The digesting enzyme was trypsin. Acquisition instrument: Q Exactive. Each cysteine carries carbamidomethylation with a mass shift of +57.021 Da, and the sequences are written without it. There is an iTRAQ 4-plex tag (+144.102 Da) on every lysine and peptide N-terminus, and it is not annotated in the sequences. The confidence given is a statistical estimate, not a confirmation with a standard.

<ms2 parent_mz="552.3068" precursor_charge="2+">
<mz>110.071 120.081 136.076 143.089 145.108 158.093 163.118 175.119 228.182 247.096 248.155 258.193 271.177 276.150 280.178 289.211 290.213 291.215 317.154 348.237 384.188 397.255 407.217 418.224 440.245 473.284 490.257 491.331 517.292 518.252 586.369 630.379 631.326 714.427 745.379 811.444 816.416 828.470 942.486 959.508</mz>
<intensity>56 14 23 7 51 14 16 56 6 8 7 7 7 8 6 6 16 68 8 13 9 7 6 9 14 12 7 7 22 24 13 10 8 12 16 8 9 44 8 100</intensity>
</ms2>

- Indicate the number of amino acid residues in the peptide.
  Number of residues: 8.

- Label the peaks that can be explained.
  175.119: y1 | 145.108: intact tag | 828.470: y7 | 518.252: b3 | 745.379: b5 | 158.093: y1-NH3 | 586.369: y5 | 473.284: y4 | 714.427: y6 | 816.416: b6 | 811.444: y7-NH3 | 276.150: b1 | 248.155: a1 | 490.257: a3 | 271.177: y2-NH3

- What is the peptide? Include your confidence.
  MNQLNALR
Probability correct: 99%
Runners-up: none

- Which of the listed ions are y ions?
  y1, y4, y5, y6 and y7.

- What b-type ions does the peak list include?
  b1, b3, b5 and b6.